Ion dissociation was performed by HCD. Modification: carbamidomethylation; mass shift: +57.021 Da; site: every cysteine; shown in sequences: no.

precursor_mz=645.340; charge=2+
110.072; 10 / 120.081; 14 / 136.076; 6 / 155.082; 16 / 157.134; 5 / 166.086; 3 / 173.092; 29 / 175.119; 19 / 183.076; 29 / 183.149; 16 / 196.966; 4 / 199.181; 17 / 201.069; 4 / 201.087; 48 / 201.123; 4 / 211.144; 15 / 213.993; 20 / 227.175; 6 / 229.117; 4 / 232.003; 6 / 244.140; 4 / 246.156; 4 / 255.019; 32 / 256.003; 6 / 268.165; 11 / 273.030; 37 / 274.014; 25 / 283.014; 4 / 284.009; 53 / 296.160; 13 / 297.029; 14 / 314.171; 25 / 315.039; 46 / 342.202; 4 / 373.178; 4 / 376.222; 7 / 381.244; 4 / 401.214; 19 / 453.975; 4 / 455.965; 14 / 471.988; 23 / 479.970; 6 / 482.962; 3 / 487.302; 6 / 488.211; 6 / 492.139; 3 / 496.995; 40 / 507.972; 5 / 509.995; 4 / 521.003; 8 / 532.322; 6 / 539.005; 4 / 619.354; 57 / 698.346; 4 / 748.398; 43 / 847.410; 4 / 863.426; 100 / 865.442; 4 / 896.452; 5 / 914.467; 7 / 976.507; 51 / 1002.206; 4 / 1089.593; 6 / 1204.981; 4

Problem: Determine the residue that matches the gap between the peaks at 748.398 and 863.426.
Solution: The peaks are 115.028 apart, matching aspartate (D) with residue mass 115.027.

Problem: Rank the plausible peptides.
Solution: EALLDESRPLF 99%

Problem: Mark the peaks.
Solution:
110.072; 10 unassigned / 120.081; 14 imm. F / 136.076; 6 unassigned / 155.082; 16 unassigned / 157.134; 5 unassigned / 166.086; 3 y1 / 173.092; 29 a2 / 175.119; 19 unassigned / 183.076; 29 b2-18 / 183.149; 16 PL-28 internal / 196.966; 4 unassigned / 199.181; 17 LL-28 internal / 201.069; 4 unassigned / 201.087; 48 b2 / 201.123; 4 LD-28 internal / 211.144; 15 PL internal / 213.993; 20 unassigned / 227.175; 6 LL internal / 229.117; 4 LD internal / 232.003; 6 unassigned / 244.140; 4 SR internal / 246.156; 4 unassigned / 255.019; 32 unassigned / 256.003; 6 unassigned / 268.165; 11 unassigned / 273.030; 37 unassigned / 274.014; 25 unassigned / 283.014; 4 unassigned / 284.009; 53 unassigned / 296.160; 13 b3-18 / 297.029; 14 unassigned / 314.171; 25 b3 / 315.039; 46 unassigned / 342.202; 4 LLD internal / 373.178; 4 unassigned / 376.222; 7 y3 / 381.244; 4 unassigned / 401.214; 19 unassigned / 453.975; 4 unassigned / 455.965; 14 unassigned / 471.988; 23 unassigned / 479.970; 6 unassigned / 482.962; 3 unassigned / 487.302; 6 unassigned / 488.211; 6 DESR internal / 492.139; 3 unassigned / 496.995; 40 unassigned / 507.972; 5 unassigned / 509.995; 4 unassigned / 521.003; 8 unassigned / 532.322; 6 y4 / 539.005; 4 unassigned / 619.354; 57 y5 / 698.346; 4 unassigned / 748.398; 43 y6 / 847.410; 4 unassigned / 863.426; 100 y7 / 865.442; 4 unassigned / 896.452; 5 b8-18 / 914.467; 7 unassigned / 976.507; 51 y8 / 1002.206; 4 unassigned / 1089.593; 6 y9 / 1204.981; 4 unassigned

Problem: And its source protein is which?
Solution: Deoxyhypusine hydroxylase (DOHH, Q9BU89), residues 163 to 173.

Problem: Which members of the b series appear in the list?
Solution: b2 and b3.

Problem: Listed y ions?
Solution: y1, y3, y4, y5, y6, y7, y8 and y9.

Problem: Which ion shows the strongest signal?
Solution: Ion: y7. m/z: 863.426. Corresponds to the last 7 residues (DESRPLF), charge 1+.